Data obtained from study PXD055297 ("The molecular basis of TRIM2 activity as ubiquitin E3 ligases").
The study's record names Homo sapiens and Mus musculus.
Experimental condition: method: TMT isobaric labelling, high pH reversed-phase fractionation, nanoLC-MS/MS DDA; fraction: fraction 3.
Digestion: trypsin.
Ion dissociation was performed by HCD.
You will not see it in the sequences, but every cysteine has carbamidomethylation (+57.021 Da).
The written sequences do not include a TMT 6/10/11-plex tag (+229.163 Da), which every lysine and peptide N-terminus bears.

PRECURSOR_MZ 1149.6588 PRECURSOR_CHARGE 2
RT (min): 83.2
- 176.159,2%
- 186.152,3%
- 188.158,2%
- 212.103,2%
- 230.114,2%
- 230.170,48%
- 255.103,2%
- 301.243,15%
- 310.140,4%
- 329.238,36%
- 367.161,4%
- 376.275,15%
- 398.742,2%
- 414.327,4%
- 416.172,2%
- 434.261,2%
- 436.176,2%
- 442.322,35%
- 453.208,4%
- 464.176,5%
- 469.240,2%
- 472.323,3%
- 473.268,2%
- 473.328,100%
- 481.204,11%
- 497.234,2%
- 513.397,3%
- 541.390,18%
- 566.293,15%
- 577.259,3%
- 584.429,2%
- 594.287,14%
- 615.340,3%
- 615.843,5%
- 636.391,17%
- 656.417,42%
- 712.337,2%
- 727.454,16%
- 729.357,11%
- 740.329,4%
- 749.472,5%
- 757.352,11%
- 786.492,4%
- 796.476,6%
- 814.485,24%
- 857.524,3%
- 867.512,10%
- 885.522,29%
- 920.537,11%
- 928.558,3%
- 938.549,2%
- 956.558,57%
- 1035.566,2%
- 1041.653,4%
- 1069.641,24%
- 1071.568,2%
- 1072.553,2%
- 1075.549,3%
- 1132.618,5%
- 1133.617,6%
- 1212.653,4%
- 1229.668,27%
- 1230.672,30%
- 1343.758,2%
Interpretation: VLVDASAALPPDGNLYPK (secure, 99%)
Chemical formula: C100[13C]8H174N22[15N]2O30 | Cleavages seen: 16 of 17 | Source protein: Syntenin-1 (Sdcbp, O08992) | Position in protein: 32-49 | Measured neutral mass: 2297.303 Da | Order taken from the database: G13-N14
Assignments: 473.33 is y2, 956.56 is b8, 230.17 is intact tag, 656.42 is b4, 329.24 is b1, 442.32 is b2, 1230.67 is y9 isotope, 885.52 is b7, 1229.67 is y9, 814.49 is b6, 1069.64 is b9, 541.39 is b3, 636.39 is y3, 727.45 is b5, 301.24 is a1, 376.28 is y1, 594.29 is int PPDGNL, 481.20 is int PPDGN, 920.54 is y6, 867.51 is b7-18, 796.48 is b6-18, 1133.62 is y8 isotope, 749.47 is y4, 1132.62 is y8, 615.84 is y9(2+) isotope, 786.49 is a6, 367.16 is int PPDG, 414.33 is a2, 1041.65 is a9, 310.14 is int PPD, 1212.65 is y9-17, 615.34 is y9(2+), 857.52 is a7, 513.40 is a3, 230.11 is int ASA, 938.55 is b8-18, 1035.57 is y7, 212.10 is int ASA-18, 497.23 is int PDGNL